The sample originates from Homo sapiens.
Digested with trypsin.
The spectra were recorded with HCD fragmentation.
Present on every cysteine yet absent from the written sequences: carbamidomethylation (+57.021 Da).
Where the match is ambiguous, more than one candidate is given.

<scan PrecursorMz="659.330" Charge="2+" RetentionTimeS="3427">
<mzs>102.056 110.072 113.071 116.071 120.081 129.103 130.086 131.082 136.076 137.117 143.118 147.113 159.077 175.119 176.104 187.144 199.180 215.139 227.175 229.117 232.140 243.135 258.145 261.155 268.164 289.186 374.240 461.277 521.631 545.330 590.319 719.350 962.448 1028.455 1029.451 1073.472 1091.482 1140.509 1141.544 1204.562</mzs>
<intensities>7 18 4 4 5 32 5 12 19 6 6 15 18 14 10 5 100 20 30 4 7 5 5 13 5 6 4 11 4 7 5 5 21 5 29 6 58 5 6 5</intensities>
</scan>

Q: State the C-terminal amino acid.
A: K, lysine.

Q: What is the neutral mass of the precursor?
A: It comes to 1316.645 Da, via (m/z − 1.00728) × 2.

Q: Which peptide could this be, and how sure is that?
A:
* IIEDQQ[+0.9840]ESLNK - 0.90
* IIEDQ[+0.9840]QESLNK - 0.10
Positional isomers that this scan does not fully resolve.

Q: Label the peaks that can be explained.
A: 102.056 = imm(E); 129.103 = y1-H2O; 130.086 = y1-NH3; 147.113 = y1; 199.180 = a2; 215.139 = int IE-CO; 227.175 = b2; 243.135 = int IE; 261.155 = y2; 374.240 = y3; 461.277 = y4; 590.319 = y5; 719.350 = y6; 962.448 = y8; 1073.472 = y9-H2O; 1091.482 = y9; 1204.562 = y10